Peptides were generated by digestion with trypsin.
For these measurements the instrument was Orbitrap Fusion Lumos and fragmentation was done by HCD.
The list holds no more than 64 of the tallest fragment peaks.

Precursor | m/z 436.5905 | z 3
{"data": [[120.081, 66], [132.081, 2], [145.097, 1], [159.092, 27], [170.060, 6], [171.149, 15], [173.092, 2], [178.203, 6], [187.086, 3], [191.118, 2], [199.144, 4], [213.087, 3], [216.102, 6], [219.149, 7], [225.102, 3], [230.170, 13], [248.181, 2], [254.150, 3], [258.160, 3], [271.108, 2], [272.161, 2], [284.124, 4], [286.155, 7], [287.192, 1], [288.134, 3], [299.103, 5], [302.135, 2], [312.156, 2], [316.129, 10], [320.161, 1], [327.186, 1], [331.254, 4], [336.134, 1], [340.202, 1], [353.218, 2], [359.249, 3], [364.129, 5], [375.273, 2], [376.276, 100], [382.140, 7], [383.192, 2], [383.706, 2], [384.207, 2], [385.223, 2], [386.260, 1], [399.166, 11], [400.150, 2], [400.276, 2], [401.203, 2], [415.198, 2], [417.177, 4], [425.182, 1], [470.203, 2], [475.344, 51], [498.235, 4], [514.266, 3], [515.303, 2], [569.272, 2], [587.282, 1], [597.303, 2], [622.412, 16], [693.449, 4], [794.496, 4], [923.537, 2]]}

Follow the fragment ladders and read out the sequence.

The precursor sits at m/z 436.5905 with charge 3+, so the neutral mass is 1306.750 Da.

Here is the y series, read from the C-terminus and starting from water plus a proton (19.018):
y1 376.276: +357.258 = K(+229.16)
y2 475.344: +99.068 = V
y3 622.412: +147.068 = F
y4 693.449: +71.037 = A
y5 794.496: +101.047 = T
y6 923.537: +129.041 = E
From the final y ion to the whole peptide (MH+): 384.22 = a gap, not read here

b series, read from the N-terminus, starting from a proton (1.007):
b2 199.144: +198.137 = perhaps V + V
b3 385.223: +186.079 = W
b4 514.266: +129.043 = E

These steps get as far as <gap 198.137>WETAFVK(+229.16), leaving the gaps open.

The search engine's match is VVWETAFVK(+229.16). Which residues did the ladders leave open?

The gap of 198.137 is VV, calculated 198.137.
Whole peptide: calculated 1306.749 Da, measured 1306.750.

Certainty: 99%
Assignments:
120.08	imm F
145.10	int(TA-CO)
159.09	imm W
171.15	a(2)
173.09	int(TA)
199.14	b(2)
230.17	tag ion
258.16	int(VW-CO)
284.12	int(ETA-H2O)
286.16	int(VW)
288.13	int(WE-CO)
302.14	int(ETA)
316.13	int(WE)
320.16	int(TAF)
359.25	y(1)-NH3
376.28	y(1)
385.22	b(3)
399.17	int(WET-H2O)
415.20	int(VWE)
417.18	int(WET)
475.34	y(2)
514.27	b(4)
597.30	b(5)-H2O
622.41	y(3)
693.45	y(4)
794.50	y(5)
923.54	y(6)